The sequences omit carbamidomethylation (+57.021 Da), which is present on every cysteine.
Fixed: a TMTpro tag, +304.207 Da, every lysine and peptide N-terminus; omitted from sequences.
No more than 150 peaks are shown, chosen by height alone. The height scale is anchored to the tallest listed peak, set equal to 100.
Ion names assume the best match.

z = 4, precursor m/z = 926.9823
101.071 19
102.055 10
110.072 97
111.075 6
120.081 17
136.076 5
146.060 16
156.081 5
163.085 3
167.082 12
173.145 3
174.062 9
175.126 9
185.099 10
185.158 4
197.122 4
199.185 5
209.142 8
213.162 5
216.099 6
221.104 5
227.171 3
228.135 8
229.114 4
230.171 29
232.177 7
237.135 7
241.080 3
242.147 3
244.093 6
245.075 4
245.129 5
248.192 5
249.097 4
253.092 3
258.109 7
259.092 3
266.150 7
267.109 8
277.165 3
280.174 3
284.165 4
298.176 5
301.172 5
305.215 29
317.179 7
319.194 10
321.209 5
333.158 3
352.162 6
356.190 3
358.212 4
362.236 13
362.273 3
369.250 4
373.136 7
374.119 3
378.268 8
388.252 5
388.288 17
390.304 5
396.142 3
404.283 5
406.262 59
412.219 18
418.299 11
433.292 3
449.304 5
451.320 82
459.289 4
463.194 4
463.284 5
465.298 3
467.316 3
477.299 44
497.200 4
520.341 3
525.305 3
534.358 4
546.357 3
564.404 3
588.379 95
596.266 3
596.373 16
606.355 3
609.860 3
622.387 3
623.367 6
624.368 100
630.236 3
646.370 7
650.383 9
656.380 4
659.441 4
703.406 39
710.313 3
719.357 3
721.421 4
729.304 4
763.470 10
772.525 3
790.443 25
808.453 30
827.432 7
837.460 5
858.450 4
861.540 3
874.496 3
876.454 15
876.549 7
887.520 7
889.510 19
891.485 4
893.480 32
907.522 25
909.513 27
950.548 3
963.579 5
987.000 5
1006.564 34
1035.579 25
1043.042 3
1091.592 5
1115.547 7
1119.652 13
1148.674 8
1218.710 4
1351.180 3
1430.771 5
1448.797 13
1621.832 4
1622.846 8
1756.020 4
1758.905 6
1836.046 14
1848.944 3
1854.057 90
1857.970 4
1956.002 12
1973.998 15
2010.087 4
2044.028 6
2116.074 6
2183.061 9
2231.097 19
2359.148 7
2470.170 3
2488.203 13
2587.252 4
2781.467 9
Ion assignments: y_1 = 451.32 | y_2 = 588.38 | y_3 = 703.41 | y_4 = 893.48 | y_5 = 1006.56 | y_6 = 1119.65 | y_7 = 1218.71 | y_7^2 = 609.86 | b_1 = 406.26 | b_2 = 477.30 | b_3 = 624.37 | b_4 = 721.42 | b_5 = 808.45 | b_6 = 907.52 | b_7 = 1035.58 | b_8 = 1148.67 | b_12 = 1621.83 | b_13 = 1758.91 | b_14 = 1857.97 | b_15^2 = 987.00 | b_16 = 2044.03 | b_18^2 = 1115.55 | y_4-NH3 = 876.45 | y_12-NH3^2 = 858.45 | b_2-H2O = 459.29 | b_3-H2O = 606.36 | b_5-H2O = 790.44 | b_6-H2O = 889.51 | b_20-NH3 = 2470.17 | a_1 = 378.27 | a_2 = 449.30 | a_3 = 596.37 | VI internal = 213.16 | NT internal = 216.10 | VQ internal = 228.14 | HV internal = 237.14 | DQ internal = 244.09 | FP internal = 245.13 | EH-H2O internal = 249.10 | DH internal = 253.09 | QE internal = 258.11 | EE internal = 259.09 | EH internal = 267.11 | HVD internal = 352.16 | QIN internal = 356.19 | DQE internal = 373.14 | PSVQ internal = 412.22 | TEEH internal = 497.20 | PSVQI internal = 525.31 | immonium Q = 101.07 | immonium E = 102.06 | immonium H = 110.07 | immonium F = 120.08 | tag ion = 305.22 | immonium H M+1 = 111.08
Leading candidate: TAFPSVQINTEEHVDAADQEVILW[Trp->Kynurenin]DHK (confidence 0.90)
PTMs: oxidation to kynurenine on W24
Monoisotopic mass: 3703.8979 Da
Mass error: +0.6 ppm
Cleavages seen: 21 of 26
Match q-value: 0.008
From protein: Golgi-resident adenosine 3',5'-bisphosphate 3'-phosphatase (BPNT2, Q9NX62)
Residues: 123-149
Taxon: Homo sapiens
Neutral mass: 3703.900 Da

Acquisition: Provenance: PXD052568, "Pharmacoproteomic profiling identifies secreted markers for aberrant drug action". The analysed material came from Homo sapiens. Sample details: strain: HepaRG. Digestion: trypsin.